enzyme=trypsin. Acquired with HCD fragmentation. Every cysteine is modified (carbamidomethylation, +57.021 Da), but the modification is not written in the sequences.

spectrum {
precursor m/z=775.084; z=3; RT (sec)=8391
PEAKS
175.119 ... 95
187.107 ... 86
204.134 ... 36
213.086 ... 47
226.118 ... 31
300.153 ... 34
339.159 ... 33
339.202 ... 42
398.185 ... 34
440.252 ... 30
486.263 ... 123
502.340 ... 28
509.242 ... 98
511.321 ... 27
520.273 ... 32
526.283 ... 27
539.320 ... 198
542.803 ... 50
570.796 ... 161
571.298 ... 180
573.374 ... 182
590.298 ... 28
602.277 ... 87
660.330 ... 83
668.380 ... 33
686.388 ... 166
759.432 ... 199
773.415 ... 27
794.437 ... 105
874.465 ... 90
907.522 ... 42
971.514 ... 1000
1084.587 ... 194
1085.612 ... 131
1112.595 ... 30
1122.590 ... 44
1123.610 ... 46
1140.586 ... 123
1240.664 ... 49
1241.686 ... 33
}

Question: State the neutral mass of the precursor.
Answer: 2322.230 Da, where the mass equals 3 times (m/z − 1.00728).

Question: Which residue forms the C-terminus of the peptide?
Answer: Arginine (R)

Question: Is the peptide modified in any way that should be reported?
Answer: None to report.

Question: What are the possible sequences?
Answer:
1. TPQLVFPWNGVLPDADAITLR | very high, 99%

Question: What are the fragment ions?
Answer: 175.119 [y1] | 502.340 [y4] | 573.374 [y5] | 759.432 [y7] | 874.465 [y8] | 971.514 [y9] | 486.263 [y9^2] | 1084.587 [y10] | 542.803 [y10^2] | 440.252 [b4] | 539.320 [b5] | 686.388 [b6] | 1140.586 [b10] | 668.380 [b6-H2O] | 1122.590 [b10-H2O] | 511.321 [a5] | 1112.595 [a10] | 213.086 [int PD] | 226.118 [int PQ] | 339.202 [int PQL] | 398.185 [int PWN]

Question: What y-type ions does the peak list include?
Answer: y1, y4, y5, y7, y8, y9 and y10.

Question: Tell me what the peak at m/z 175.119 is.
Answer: m/z 175.119 is assigned as y1, that is, the last residue (R), charge 1+.